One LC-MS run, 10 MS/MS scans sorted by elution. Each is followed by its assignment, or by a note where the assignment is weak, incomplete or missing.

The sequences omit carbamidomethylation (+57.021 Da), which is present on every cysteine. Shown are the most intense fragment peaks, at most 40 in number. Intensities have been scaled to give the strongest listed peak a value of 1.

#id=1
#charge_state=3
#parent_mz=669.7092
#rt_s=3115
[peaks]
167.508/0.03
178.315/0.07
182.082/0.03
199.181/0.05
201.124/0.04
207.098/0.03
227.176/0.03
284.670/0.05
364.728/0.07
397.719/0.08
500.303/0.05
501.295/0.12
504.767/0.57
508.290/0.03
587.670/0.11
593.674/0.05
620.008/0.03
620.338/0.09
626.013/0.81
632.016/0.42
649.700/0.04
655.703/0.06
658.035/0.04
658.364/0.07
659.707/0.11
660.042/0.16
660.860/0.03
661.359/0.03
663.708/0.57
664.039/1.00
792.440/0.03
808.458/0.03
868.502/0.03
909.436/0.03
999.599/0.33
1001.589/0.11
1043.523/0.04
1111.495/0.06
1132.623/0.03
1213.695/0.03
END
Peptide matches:
  SPARRPEVDGVRKALQDL: 0.60
Neutral mass: 2006.106 Da
Labelled peaks: 284.670 [b5(2+)], 397.719 [b7(2+)], 500.303 [y9(2+)], 504.767 [b9(2+)], 660.860 [b12(2+)], 661.359 [b12(2+)+i], 663.708 [parent-H2O(3+)], 664.039 [parent-NH3(3+)], 808.458 [b15-NH3(2+)], 999.599 [y9], 1213.695 [y11]

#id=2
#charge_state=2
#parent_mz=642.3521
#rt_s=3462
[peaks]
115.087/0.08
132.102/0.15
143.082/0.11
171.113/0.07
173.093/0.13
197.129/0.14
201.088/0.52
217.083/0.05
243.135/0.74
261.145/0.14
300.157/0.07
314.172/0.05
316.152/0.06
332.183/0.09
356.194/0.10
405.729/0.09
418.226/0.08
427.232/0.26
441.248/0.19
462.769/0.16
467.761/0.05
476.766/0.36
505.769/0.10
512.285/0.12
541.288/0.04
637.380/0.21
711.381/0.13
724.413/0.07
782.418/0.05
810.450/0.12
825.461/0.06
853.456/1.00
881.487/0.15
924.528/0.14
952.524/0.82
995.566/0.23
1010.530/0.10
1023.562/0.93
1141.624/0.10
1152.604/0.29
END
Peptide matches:
  AAPRLQSEVAEL: 0.99
Molecular formula: C55H94N16O19 | Protein's organism: Homo sapiens | Neutral mass: 1282.690 Da
Labelled peaks: 115.087 [a2], 132.102 [y1], 143.082 [b2], 171.113 [internal-VA], 173.093 [internal-AE-CO], 201.088 [internal-AE], 217.083 [internal-SE], 243.135 [y2-H2O], 261.145 [y2], 300.157 [internal-EVA], 314.172 [y3-H2O], 316.152 [internal-SEV], 332.183 [y3], 418.226 [b8-H2O(2+)], 427.232 [b8(2+)], 467.761 [b9-H2O(2+)], 476.766 [b9(2+)], 512.285 [b10(2+)], 637.380 [b6], 711.381 [internal-PRLQSE], 724.413 [b7], 825.461 [a8], 853.456 [b8], 924.528 [a9], 952.524 [b9], 995.566 [a10], 1023.562 [b10], 1141.624 [y10], 1152.604 [b11]

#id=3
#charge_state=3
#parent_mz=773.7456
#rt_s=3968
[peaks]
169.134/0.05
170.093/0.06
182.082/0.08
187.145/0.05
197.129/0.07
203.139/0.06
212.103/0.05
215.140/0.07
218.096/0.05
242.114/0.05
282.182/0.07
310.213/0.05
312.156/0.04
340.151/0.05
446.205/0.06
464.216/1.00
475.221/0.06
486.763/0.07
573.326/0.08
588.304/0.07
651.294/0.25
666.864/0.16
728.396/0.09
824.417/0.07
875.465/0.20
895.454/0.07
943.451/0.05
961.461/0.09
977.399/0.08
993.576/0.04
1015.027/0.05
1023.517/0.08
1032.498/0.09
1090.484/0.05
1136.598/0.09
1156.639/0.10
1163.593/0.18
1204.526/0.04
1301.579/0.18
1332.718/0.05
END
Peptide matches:
  ASTKGPSVFPLAPSSKSTSGGTAAL: 0.90
Molecular formula: C101H167N27O35 | Neutral mass: 2318.215 Da
Labelled peaks: 203.139 [y2], 242.114 [b3-H2O], 282.182 [internal-PLA], 486.763 [b10(2+)], 588.304 [internal-PSSKST], 728.396 [b8], 875.465 [b9], 1015.027 [b22-NH3(2+)], 1156.639 [b12], 1163.593 [y13]
Likely interfering peptide: ITPVLQAGKAEVTGY, charge 2, m/z 773.93; its peaks: 182.082 [y1], 215.140 [b2], 340.151 [y3], 824.417 [y8], 895.454 [y9], 1023.517 [y10], 1136.598 [y11], 1332.718 [y13]

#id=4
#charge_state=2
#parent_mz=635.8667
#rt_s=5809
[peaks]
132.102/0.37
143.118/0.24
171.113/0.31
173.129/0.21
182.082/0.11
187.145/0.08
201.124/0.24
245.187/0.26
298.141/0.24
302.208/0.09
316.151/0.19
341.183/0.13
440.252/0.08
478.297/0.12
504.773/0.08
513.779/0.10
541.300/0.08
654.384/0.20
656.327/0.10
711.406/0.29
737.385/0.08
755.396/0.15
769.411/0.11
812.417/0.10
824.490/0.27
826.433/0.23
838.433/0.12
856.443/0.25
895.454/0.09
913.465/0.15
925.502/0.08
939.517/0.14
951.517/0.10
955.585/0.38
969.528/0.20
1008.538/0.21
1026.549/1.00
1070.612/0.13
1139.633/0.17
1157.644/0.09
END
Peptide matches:
  LSDPDKVTIGLL: 0.99
Molecular formula: C57H99N13O19 | Protein's organism: Homo sapiens | Neutral mass: 1269.719 Da
Labelled peaks: 132.102 [y1], 143.118 [internal-IG-CO], 171.113 [internal-IG], 173.129 [a2], 201.124 [b2], 245.187 [y2], 298.141 [b3-H2O], 302.208 [y3], 316.151 [b3], 341.183 [internal-PDK], 440.252 [internal-PDKV], 478.297 [y9(2+)], 504.773 [b10-H2O(2+)], 513.779 [b10(2+)], 541.300 [internal-PDKVT], 654.384 [internal-PDKVTI], 656.327 [b6], 737.385 [b7-H2O], 755.396 [b7], 838.433 [b8-H2O], 856.443 [b8], 951.517 [b9-H2O], 955.585 [y9], 969.528 [b9], 1008.538 [b10-H2O], 1026.549 [b10], 1070.612 [y10], 1139.633 [b11], 1157.644 [y11]

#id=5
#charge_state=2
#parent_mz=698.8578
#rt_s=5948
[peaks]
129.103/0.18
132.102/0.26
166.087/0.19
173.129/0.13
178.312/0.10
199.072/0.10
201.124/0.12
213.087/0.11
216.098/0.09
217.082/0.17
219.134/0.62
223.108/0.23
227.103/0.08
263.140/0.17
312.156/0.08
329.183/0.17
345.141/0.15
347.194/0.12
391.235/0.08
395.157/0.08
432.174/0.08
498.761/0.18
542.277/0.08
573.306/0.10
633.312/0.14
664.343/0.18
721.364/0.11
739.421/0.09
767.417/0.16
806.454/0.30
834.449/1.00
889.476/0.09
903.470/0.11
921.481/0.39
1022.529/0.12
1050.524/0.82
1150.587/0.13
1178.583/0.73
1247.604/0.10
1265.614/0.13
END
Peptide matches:
  [Gln->pyro-Glu]-QAPDLRGISEQSL: 0.99
Molecular formula: C59H97N17O22 | Protein's organism: Homo sapiens | Neutral mass: 1395.701 Da
Labelled peaks: 132.102 [y1], 199.072 [internal-SE-H2O], 201.124 [y2-H2O], 213.087 [internal-PD], 216.098 [internal-QS], 217.082 [internal-SE], 219.134 [y2], 329.183 [y3-H2O], 345.141 [internal-SEQ], 347.194 [y3], 395.157 [b4], 432.174 [internal-SEQS], 633.312 [b12(2+)], 664.343 [b6], 721.364 [b7], 806.454 [a8], 834.449 [b8], 889.476 [y8], 903.470 [b9-H2O], 921.481 [b9], 1022.529 [a10], 1050.524 [b10], 1150.587 [a11], 1178.583 [b11], 1247.604 [b12-H2O], 1265.614 [b12]

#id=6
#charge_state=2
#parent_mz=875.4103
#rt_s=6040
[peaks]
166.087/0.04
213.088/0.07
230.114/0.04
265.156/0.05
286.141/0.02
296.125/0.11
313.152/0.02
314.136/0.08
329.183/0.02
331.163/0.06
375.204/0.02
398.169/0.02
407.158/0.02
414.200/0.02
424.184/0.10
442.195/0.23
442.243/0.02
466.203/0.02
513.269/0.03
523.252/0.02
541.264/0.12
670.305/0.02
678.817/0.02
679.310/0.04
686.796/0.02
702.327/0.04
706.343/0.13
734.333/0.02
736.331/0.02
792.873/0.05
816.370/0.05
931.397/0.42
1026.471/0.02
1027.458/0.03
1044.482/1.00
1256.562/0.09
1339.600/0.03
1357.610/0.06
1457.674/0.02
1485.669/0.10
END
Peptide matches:
  DAVREMNDLPDTQVF: 0.99
Molecular formula: C74H116N20O27S | Protein's organism: Homo sapiens | Neutral mass: 1748.806 Da
Labelled peaks: 166.087 [y1], 213.088 [internal-PD], 230.114 [internal-TQ], 265.156 [y2], 286.141 [b3], 296.125 [internal-PDT-H2O], 314.136 [internal-PDT], 329.183 [internal-TQV], 375.204 [y3-H2O], 442.195 [internal-PDTQ], 442.243 [b4], 466.203 [b8(2+)], 541.264 [internal-PDTQV], 670.305 [b12-H2O(2+)], 679.310 [b12(2+)], 702.327 [b6], 706.343 [y6], 734.333 [b13-H2O(2+)], 792.873 [b14(2+)], 816.370 [b7], 931.397 [b8], 1026.471 [b9-H2O], 1027.458 [b9-NH3], 1044.482 [b9], 1256.562 [b11], 1339.600 [b12-H2O], 1357.610 [b12], 1457.674 [a13], 1485.669 [b13]

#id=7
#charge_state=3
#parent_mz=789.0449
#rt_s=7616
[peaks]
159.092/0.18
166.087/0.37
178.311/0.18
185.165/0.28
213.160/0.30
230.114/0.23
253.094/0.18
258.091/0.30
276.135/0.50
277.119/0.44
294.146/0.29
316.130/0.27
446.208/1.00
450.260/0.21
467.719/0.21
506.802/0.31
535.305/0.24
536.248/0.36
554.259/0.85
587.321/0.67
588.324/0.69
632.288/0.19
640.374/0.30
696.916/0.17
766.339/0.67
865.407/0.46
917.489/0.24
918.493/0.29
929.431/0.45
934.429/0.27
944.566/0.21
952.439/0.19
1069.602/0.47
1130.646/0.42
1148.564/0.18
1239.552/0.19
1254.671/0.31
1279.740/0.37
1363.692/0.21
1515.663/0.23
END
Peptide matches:
  HDTSLPDVSATDFEKVDLTQF: 0.99
Molecular formula: C104H157N25O38 | Protein's organism: Homo sapiens | Neutral mass: 2364.113 Da
Labelled peaks: 166.087 [y1], 253.094 [b2], 276.135 [y2-H2O], 277.119 [y2-NH3], 294.146 [y2], 467.719 [b9-H2O(2+)], 536.248 [b5-H2O], 554.259 [b5], 766.339 [b7], 865.407 [b8], 929.431 [b17(2+)], 934.429 [b9-H2O], 952.439 [b9], 1239.552 [b12], 1515.663 [b14]

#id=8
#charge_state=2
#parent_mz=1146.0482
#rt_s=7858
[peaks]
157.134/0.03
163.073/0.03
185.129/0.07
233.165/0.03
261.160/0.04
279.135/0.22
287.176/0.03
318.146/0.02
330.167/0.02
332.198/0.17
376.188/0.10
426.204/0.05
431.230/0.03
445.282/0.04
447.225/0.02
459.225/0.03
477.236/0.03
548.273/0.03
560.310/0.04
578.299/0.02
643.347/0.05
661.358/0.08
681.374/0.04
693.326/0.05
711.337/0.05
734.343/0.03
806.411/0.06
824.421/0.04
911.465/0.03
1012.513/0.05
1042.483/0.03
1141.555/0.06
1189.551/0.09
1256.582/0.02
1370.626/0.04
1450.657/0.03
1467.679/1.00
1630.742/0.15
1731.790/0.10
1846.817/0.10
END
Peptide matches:
  AIFLDTYPNDETTERVFPY: 0.99
Molecular formula: C106H151N23O34 | Protein's organism: Homo sapiens | Neutral mass: 2290.082 Da
Labelled peaks: 157.134 [a2], 185.129 [b2], 233.165 [internal-IF-CO], 261.160 [internal-IF], 279.135 [y2], 330.167 [internal-LDT], 332.198 [b3], 376.188 [internal-FLD], 426.204 [y3], 445.282 [b4], 477.236 [internal-FLDT], 560.310 [b5], 643.347 [b6-H2O], 661.358 [b6], 681.374 [y5], 734.343 [y12(2+)], 806.411 [b7-H2O], 824.421 [b7], 911.465 [y7], 1012.513 [y8], 1141.555 [y9], 1256.582 [y10], 1370.626 [y11], 1450.657 [y12-NH3], 1467.679 [y12], 1630.742 [y13], 1731.790 [y14], 1846.817 [y15]

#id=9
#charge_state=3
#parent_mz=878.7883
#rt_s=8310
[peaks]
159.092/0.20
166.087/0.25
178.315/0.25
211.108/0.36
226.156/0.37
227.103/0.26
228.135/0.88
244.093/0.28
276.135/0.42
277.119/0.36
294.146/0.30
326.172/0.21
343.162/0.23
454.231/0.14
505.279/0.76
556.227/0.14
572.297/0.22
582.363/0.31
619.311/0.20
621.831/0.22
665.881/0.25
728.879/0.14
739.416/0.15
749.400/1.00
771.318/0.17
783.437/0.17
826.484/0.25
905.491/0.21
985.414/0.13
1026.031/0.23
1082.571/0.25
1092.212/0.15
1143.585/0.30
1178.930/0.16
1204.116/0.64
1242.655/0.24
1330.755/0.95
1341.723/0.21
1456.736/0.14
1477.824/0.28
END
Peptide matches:
  VQDQLDDETLFPSKIGVPFPKNF: 0.90
Molecular formula: C122H184N28O37 | Neutral mass: 2633.343 Da
Labelled peaks: 166.087 [y1], 211.108 [b2-NH3], 226.156 [internal-PK], 228.135 [b2], 244.093 [internal-QD], 343.162 [b3], 505.279 [y4], 582.363 [internal-PSKIGV], 665.881 [y12(2+)], 739.416 [y13(2+)], 749.400 [y6], 905.491 [y8], 1026.031 [y18(2+)], 1082.571 [y19(2+)], 1204.116 [y21(2+)], 1330.755 [y12], 1477.824 [y13]

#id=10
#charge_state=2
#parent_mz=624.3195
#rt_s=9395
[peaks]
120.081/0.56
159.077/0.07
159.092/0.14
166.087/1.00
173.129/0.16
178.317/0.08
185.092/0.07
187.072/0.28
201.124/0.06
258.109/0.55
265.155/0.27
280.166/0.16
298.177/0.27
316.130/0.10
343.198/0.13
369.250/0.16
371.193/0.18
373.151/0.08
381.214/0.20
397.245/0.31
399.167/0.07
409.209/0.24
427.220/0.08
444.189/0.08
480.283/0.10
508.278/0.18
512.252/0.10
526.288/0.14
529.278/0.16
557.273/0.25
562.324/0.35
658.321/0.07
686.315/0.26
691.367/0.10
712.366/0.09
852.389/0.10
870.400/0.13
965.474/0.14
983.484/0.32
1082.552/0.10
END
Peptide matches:
  GEALWEPSLVF: 0.99
Molecular formula: C60H86N12O17 | Protein's organism: Homo sapiens | Neutral mass: 1246.624 Da
Labelled peaks: 120.081 [F immonium], 159.077 [a2], 159.092 [W immonium], 166.087 [y1], 173.129 [internal-SL-CO], 185.092 [internal-PS], 187.072 [b2], 201.124 [internal-SL], 258.109 [b3], 265.155 [y2], 280.166 [internal-PSL-H2O], 298.177 [internal-PSL], 316.130 [internal-WE], 343.198 [a4], 371.193 [b4], 397.245 [internal-PSLV], 427.220 [internal-EPSL], 529.278 [a5], 557.273 [b5], 562.324 [y5], 658.321 [a6], 686.315 [b6], 691.367 [y6], 852.389 [b8-H2O], 870.400 [b8], 965.474 [b9-H2O], 983.484 [b9], 1082.552 [b10]

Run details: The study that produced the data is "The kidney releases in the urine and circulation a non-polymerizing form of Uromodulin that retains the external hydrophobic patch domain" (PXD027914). The biological material was derived from Homo sapiens. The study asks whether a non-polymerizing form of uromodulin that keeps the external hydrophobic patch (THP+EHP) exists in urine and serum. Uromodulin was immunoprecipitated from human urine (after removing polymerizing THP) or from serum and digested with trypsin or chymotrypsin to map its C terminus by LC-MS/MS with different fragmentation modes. Sample conditions: method: Orbitrap Fusion Lumos, chymotrypsin digest, EThcD. Digest: chymotrypsin. Fragmentation was done with HCD.